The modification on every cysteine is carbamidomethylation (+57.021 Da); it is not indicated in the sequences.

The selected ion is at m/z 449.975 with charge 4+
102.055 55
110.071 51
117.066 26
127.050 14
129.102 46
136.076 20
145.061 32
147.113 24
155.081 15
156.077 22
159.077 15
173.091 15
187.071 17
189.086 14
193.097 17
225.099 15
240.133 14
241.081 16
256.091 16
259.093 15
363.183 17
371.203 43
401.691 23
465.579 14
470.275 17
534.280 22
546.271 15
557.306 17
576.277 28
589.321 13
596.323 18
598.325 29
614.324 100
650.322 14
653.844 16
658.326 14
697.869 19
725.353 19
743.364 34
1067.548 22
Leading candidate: GSEEAQKPNLEGSVSHK, 99%
Elemental formula: C74H121N23O29; Calculated mass: 1795.8701 Da; Observed mass: 1795.871 Da; Termini: one end was not made by the enzyme
Annotated peaks: 614.324 (y6), 102.055 (imm(E)), 110.071 (imm(H)), 129.102 (y1-H2O), 371.203 (y3), 743.364 (y7), 145.061 (b2), 598.325 (y11²⁺), 117.066 (a2), 147.113 (y1), 534.280 (y10²⁺), 1067.548 (y10), 697.869 (y13²⁺), 725.353 (y7-H2O), 596.323 (y6-H2O), 363.183 (y7-H2O²⁺), 187.071 (internal-EG), 470.275 (y4), 557.306 (y5), 241.081 (internal-EE-H2O), 256.091 (b3-H2O), 653.844 (y12-NH3²⁺), 259.093 (internal-EE), 159.077 (internal-EG-CO), 225.099 (internal-SH), 465.579 (y13³⁺), 127.050 (b2-H2O), 589.321 (y11-H2O²⁺)

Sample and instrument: Sample conditions: run type: standard; material: synthetic tryptic peptide pool. Spectra were acquired by HCD fragmentation; the instrument was Orbitrap Fusion ETD. The sample consists of synthetic peptides.